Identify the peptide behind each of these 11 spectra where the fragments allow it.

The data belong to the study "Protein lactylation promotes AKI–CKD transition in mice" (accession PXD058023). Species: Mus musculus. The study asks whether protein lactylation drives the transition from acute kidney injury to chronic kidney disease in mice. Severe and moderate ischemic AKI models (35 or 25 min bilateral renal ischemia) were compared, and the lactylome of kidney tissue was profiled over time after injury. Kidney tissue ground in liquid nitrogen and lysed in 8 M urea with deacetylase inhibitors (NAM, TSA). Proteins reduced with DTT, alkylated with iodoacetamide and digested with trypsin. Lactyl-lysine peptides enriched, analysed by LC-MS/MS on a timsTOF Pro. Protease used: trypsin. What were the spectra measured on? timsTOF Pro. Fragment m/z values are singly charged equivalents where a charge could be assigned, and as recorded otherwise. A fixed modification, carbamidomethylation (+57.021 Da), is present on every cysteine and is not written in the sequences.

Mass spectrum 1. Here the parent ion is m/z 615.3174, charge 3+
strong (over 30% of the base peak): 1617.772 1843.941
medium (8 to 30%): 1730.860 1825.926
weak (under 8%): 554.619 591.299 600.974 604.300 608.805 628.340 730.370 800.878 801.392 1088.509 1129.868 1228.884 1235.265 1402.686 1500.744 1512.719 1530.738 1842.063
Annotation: y9 (1088.509), y10²⁺ +K (608.805), y11 +W (1402.686), y12 +Q (1530.738), y13 +S (1617.772), y14 +L (1730.860), b5 (628.340), y12-H2O (1512.719), y13-NH3²⁺ (800.878), prec (1843.941)
Ranked matches: {"ILSQWKPEDSK[Lactyl]DPTK": 0.30, "ILSQWKPEDSKDPTK[Lactyl]": 0.05, "other": 0.65}

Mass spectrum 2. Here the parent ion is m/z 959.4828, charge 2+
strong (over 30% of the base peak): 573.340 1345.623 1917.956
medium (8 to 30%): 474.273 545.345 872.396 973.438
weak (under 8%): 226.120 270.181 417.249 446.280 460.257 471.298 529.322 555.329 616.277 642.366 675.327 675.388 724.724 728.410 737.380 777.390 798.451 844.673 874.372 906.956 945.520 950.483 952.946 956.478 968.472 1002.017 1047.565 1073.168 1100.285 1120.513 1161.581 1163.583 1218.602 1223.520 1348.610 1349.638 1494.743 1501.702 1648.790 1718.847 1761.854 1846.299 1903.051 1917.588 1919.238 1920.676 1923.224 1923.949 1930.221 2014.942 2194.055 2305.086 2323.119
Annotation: y7 (872.396), y8 +T (973.438), y9 +F (1120.513), y12 +PGA (1345.623), y14 +GV (1501.702), y15 +F (1648.790), y16 +L (1761.854), b3 +GVL (270.181), b4 +F (417.249), b5 +G (474.273), b6 +V (573.340), b9 +PGA (798.451), b10 +F (945.520), y11-NH3²⁺ (616.277), b6-H2O (555.329), a5 (446.280), a6 (545.345), prec-H2O²⁺ (950.483), prec (1917.956), internal PGA (226.120)
Ranked matches: {"GVLFGVPGAFTPGCSK[hydroxyisobutyryl]TH": 0.40, "other": 0.60}

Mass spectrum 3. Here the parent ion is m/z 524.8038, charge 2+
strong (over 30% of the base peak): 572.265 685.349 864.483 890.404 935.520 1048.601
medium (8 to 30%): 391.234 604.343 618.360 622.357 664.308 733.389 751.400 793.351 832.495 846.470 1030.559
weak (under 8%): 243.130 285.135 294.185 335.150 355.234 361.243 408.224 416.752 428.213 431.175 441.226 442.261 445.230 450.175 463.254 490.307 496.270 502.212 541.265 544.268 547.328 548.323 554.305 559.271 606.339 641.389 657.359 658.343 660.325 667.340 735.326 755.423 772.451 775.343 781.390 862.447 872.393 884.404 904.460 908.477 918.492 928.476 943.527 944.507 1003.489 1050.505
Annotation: y2 +FK (294.185), y3 +N (408.224), y4 +K[hydroxyisobutyryl] (622.357), y5 +E (751.400), y6 +L (864.483), y7 +A (935.520), b5 (641.389), y4-H2O (604.343), y5-H2O (733.389), y6-H2O (846.470), y7-NH3 (918.492), prec (1048.601)
Ranked matches: {"IALEK[hydroxyisobutyryl]NFK": 0.90}

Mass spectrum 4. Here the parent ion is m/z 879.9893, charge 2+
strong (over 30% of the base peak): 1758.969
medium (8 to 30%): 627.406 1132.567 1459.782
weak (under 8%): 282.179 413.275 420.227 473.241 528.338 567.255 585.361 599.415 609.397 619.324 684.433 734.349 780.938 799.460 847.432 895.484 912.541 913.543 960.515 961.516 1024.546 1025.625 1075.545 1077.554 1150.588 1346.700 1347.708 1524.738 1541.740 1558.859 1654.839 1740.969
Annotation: y3 +CLK (420.227), y5 +AQ (619.324), y6 +D (734.349), y7 +L (847.432), y8 +I (960.515), y9 +D (1075.545), y10 +G (1132.567), y11 +K[hydroxyisobutyryl] (1346.700), y12 +L (1459.782), y13 +V (1558.859), b4 (413.275), b5 +K[hydroxyisobutyryl] (627.406), b6 +G (684.433), b7 +D (799.460), b8 +I (912.541), b9 +L (1025.625), b3-H2O (282.179), b5-H2O (609.397), a5 (599.415), prec (1758.969), internal TVLK[hydroxyisobutyryl] (528.338), y11+i (1347.708)
Ranked matches: {"VTVLK[hydroxyisobutyryl]GDILDAQCLK": 0.90}

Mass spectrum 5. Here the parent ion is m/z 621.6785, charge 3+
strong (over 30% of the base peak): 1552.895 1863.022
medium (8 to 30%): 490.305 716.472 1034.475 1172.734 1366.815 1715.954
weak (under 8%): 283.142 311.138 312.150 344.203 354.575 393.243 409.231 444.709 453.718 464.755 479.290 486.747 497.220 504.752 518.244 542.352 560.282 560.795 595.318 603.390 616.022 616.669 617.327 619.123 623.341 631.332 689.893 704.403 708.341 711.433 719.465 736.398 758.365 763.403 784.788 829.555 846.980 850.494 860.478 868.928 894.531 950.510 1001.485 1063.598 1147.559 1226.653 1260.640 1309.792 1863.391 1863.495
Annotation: y4 (490.305), y5 +I (603.390), y6 +L (716.472), y7 +I (829.555), y9 +K[hydroxyisobutyryl]E (1172.734), y10 +H (1309.792), y11 +G (1366.815), y12 +W (1552.895), y13 +Y (1715.954), b2 +FY (311.138), b3 +W (497.220), b7 (1034.475), b8 +I (1147.559), b9 +L (1260.640), b6-NH3²⁺ (444.709), a2 (283.142), prec (1863.022)
Ranked matches: {"FYWGHK[hydroxyisobutyryl]EILIPVFK": 0.90}

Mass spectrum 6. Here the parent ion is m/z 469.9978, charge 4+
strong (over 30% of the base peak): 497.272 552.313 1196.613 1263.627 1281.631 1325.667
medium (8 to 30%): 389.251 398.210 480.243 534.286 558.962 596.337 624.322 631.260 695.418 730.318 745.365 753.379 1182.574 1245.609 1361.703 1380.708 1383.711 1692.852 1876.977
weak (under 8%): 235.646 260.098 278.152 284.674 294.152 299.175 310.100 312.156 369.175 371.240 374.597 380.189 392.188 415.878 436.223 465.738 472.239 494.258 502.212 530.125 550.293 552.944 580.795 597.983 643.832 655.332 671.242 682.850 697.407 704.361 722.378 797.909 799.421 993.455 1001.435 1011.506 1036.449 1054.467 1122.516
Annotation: y2 +K[hydroxyisobutyryl]R (389.251), y3 +Y (552.313), y7 (1054.467), y8 +K (1182.574), y9 +V (1281.631), y10 +V (1380.708), y12²⁺ +DV (797.909), b4 (398.210), b5 +V (497.272), b6 +V (596.337), b7 +V (695.418), b10²⁺ +KED (534.286), b11 +E (1196.613), b12 +E (1325.667), y2-H2O (371.240), y7-H2O (1036.449), y9-H2O (1263.627), b4-H2O (380.189), b5-NH3 (480.243), prec-NH3⁴⁺ (465.738), prec (1876.977), internal PDV (312.156), internal VKED (472.239), internal KEDE (502.212)
Ranked matches: {"GKPDVVVKEDEEYK[hydroxyisobutyryl]R": 0.90}

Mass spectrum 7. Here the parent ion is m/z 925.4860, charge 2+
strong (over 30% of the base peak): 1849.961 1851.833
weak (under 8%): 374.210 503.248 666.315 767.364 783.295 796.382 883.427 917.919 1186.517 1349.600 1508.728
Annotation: b7 (783.295), prec (1849.961)
Ranked matches: {"HNEETGDNVGPLIIKK[hydroxyisobutyryl]": 0.15, "HNEETGDNVGPLIIK[hydroxyisobutyryl]K": 0.15, "other": 0.70}

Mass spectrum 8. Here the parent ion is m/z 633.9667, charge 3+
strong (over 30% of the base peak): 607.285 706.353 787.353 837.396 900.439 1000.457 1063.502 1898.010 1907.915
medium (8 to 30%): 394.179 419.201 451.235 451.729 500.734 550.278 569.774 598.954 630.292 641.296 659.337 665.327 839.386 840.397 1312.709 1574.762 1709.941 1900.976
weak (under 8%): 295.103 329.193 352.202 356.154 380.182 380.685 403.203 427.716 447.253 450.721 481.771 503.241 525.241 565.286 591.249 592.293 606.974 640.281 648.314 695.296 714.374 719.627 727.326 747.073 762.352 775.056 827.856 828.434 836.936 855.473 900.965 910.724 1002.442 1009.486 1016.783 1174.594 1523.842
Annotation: y4 (447.253), y5 +C (607.285), y6 +V (706.353), y7 +M (837.396), y7²⁺ (419.201), y8 +Y (1000.457), y8²⁺ (500.734), b4 (640.281), b5 +F (787.353), b5²⁺ (394.179), b6 +L (900.439), b6²⁺ (450.721), b7 +Y (1063.502), b10²⁺ +MVC (727.326)
Ranked matches: {"HK[hydroxyisobutyryl]QCFLYMVCQTAK": 0.90}

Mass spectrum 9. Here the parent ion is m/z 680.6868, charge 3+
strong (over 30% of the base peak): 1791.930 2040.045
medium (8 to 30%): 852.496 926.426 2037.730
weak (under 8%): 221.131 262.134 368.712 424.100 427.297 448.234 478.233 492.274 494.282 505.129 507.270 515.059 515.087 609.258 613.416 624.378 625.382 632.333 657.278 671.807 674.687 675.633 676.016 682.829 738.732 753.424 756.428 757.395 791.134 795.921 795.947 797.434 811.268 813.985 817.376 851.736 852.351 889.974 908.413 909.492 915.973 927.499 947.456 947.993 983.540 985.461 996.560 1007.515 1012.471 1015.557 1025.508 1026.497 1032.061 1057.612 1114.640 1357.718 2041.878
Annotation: y5 (624.378), y6 +E (753.424), y7 +V (852.496), y8 +Y (1015.557), y9 +V (1114.640), y11 +QD (1357.718), y14 +GK[hydroxyisobutyryl]Y (1791.930), b7 (926.426), b8 +V (1025.508), b15²⁺ (947.456), y4-NH3 (494.282), b7-H2O (908.413), a2 (221.131), prec-H2O³⁺ (674.687), prec (2040.045)
Ranked matches: {"FTGK[hydroxyisobutyryl]YQDVYVELNHIK": 0.65, "other": 0.35}

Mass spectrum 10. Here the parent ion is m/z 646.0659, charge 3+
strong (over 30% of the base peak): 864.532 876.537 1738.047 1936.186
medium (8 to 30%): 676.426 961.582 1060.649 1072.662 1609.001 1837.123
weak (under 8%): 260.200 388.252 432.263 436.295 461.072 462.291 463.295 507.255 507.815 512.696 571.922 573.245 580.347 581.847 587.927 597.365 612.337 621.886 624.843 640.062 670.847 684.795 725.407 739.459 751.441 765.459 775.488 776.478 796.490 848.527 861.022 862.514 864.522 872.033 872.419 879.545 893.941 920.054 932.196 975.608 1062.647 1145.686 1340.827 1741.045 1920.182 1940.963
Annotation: y2 +LK (260.200), y4 +TT (462.291), y5 +K[hydroxyisobutyryl] (676.426), y6 +V (775.488), y6²⁺ (388.252), y7 +T (876.537), y8 +V (975.608), y9 +P (1072.662), y11²⁺ +GL (621.886), y14 +IRP (1609.001), y15 +E (1738.047), y16 +V (1837.123), b5 (597.365), b7 +PG (751.441), b8 +L (864.532), b9 +P (961.582), b10 +V (1060.649), y13-H2O²⁺ (739.459), y14-NH3²⁺ (796.490), y15-NH3²⁺ (861.022), b5-NH3 (580.347), prec-H2O³⁺ (640.062), prec (1936.186)
Ranked matches: {"VVEIRPGLPVTVK[hydroxyisobutyryl]TTLK": 0.90}

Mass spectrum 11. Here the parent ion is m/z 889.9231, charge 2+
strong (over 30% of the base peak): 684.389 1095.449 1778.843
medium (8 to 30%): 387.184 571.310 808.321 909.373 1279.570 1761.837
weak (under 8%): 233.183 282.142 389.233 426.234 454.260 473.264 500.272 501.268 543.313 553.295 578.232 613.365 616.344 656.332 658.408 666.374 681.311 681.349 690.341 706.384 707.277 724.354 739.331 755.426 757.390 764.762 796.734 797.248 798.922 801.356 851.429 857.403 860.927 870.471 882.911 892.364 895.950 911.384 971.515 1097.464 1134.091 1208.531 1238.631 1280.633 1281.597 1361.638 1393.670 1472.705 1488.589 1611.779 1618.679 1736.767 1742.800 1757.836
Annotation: y4 (578.232), y5 +E (707.277), y6 +T (808.321), y7 +T (909.373), y8 +W (1095.449), y9 +I (1208.531), y10 +A (1279.570), b3 +GDK[hydroxyisobutyryl] (387.184), b4 +I (500.272), b5 +A (571.310), b6 +I (684.389), b7 +W (870.471), b8 +T (971.515), b11 +TEC (1361.638), b11²⁺ (681.311), b5-H2O (553.295), b6-H2O (666.374), a5 (543.313), prec (1778.843)
Ranked matches: {"GDK[hydroxyisobutyryl]IAIWTTECENR": 0.85, "other": 0.15}